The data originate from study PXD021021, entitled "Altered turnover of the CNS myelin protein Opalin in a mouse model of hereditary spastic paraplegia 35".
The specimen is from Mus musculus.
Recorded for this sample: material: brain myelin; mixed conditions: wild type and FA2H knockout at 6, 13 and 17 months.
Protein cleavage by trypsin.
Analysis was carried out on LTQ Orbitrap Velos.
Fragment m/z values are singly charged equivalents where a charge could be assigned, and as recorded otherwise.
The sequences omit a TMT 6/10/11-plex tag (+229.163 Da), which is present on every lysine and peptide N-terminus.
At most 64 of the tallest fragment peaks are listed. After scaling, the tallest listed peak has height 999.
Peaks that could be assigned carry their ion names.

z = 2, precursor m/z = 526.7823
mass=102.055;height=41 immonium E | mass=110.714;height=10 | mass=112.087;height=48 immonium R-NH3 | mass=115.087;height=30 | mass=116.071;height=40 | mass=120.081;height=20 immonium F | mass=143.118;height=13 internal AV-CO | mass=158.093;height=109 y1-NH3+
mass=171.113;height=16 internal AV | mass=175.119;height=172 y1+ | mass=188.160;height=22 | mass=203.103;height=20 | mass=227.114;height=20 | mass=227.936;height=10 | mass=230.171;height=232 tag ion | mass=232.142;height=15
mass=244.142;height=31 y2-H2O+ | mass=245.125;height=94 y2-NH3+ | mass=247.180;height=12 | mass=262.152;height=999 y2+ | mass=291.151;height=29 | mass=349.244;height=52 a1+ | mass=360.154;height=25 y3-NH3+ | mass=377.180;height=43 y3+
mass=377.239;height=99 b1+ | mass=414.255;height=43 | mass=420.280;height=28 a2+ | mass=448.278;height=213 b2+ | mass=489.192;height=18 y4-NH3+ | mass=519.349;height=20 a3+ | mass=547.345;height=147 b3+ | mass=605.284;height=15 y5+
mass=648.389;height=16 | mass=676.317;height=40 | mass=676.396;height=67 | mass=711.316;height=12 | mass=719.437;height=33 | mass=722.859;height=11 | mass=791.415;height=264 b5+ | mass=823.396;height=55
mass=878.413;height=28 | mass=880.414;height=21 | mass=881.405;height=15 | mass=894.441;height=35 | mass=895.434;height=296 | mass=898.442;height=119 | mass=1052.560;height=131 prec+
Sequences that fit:
1. FAVEDSR (prob. 0.99)
Theoretical neutral mass: 1051.5501 Da
Mass error: -0.1 ppm
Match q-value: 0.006
Source protein: Tenascin-R (Tnr, Q8BYI9)
Species: Mus musculus
Observed mass: 1051.550 Da
Order not fixed by the main ion series: none